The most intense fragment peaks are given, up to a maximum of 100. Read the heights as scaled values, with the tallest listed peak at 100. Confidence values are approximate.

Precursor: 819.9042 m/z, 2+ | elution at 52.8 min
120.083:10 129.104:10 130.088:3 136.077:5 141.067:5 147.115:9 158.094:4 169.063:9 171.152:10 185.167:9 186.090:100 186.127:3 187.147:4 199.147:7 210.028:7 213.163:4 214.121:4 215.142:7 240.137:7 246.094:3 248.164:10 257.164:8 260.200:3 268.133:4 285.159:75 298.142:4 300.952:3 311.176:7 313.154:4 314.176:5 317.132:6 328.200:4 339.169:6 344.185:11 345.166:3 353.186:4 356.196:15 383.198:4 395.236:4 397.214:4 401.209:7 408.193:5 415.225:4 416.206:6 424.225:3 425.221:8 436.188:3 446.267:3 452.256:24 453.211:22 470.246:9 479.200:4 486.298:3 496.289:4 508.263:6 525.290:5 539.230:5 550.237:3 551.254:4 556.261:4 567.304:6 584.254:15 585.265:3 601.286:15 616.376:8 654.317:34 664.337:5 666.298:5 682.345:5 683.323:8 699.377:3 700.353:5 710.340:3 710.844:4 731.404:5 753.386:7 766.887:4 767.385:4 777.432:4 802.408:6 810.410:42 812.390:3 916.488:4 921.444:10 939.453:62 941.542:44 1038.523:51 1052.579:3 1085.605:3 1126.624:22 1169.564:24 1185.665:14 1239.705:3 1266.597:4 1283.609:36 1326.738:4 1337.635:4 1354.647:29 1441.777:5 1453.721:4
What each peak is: y1 +K = 147.115 | y2 +T = 248.164 | y3 +F = 395.236 | y4 +G = 452.256 | y6 +SN(+0.98) = 654.317 | y7 +V = 753.386 | y8 +G = 810.410 | y9 +E = 939.453 | y10 +V = 1038.523 | y11 +M = 1169.564 | y12 +N = 1283.609 | y13 +A = 1354.647 | y14 +V = 1453.721 | b2 +AN = 186.090 | b3 +V = 285.159 | b4 +A = 356.196 | b5 +N = 470.246 | b6 +M = 601.286 | b7 +V = 700.353 | y1-H2O = 129.104 | y1-NH3 = 130.088 | y9-H2O = 921.444 | b2-NH3 = 169.063 | b3-NH3 = 268.133 | b4-NH3 = 339.169 | b5-NH3 = 453.211 | b6-NH3 = 584.254 | b7-H2O = 682.345 | b7-NH3 = 683.323 | a2 = 158.094 | a3 = 257.164 | a4 = 328.200 | NV-CO internal = 186.127 | NV internal = 214.121 | NM internal = 246.094 | ANM internal = 317.132 | NMV internal = 345.166 | imm F = 120.083
Plausible peptides:
1) ANVANMVEGVSN(+0.98)GFTK, 98%
Modified residues: deamidation on N12; Molecular formula: C69H111N19O25S; Precursor error: +13.4 ppm; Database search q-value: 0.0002; Precursor neutral mass: 1637.794 Da; Stretches of unproven order: A1-N2, S11-N12

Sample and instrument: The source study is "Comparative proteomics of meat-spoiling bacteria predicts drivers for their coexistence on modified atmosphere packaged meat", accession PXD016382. Sample details: material: bacterial cells; medium: meat simulation medium; time: exponential growth phase. Protein cleavage by trypsin. Instrument = Q Exactive HF-X; fragmentation = HCD.